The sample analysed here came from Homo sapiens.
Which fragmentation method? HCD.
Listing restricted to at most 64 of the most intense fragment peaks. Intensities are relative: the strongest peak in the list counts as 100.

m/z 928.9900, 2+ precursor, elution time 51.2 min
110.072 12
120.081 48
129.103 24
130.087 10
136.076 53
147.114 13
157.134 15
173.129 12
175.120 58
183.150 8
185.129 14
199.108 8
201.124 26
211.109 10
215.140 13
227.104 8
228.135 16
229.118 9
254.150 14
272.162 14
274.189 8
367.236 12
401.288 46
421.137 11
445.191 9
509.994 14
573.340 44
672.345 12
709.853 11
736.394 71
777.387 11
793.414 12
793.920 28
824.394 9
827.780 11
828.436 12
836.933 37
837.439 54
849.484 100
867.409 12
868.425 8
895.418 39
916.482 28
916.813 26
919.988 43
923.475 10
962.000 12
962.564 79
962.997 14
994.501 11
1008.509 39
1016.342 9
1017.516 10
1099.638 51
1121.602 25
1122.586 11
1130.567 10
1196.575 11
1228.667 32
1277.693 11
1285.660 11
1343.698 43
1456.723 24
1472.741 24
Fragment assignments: 175.120: y1; 401.288: y3; 573.340: y5; 736.394: y6; 849.484: y7; 962.564: y8; 1099.638: y9; 1228.667: y10; 1343.698: y11; 672.345: y11^2; 1472.741: y12; 793.414: y13^2; 836.933: y14^2; 185.129: b2; 272.162: b3; 895.418: b8; 1008.509: b9; 1121.602: b10; 1456.723: b13; 254.150: b3-H2O; 367.236: b4-H2O; 157.134: a2; 919.988: prec-H2O^2; 173.129: internal LS-CO; 201.124: internal LS; 229.118: internal DI; 445.191: internal SLED; 110.072: immonium H; 136.076: immonium Y; 837.439: y14^2 13C
Candidate: ALSLEDEHLLYGDIIR
How sure: 0.99
Mass error: -1.4 ppm
Intensity explained: 69%
Backbone bonds with an ion: 12 of 15
Source protein: UDP-GalNAc:beta-1,3-N-acetylgalactosaminyltransferase 1 (B3GALNT1, O75752)
Residues: 130-145
Species: Homo sapiens
Measured neutral mass: 1855.965 Da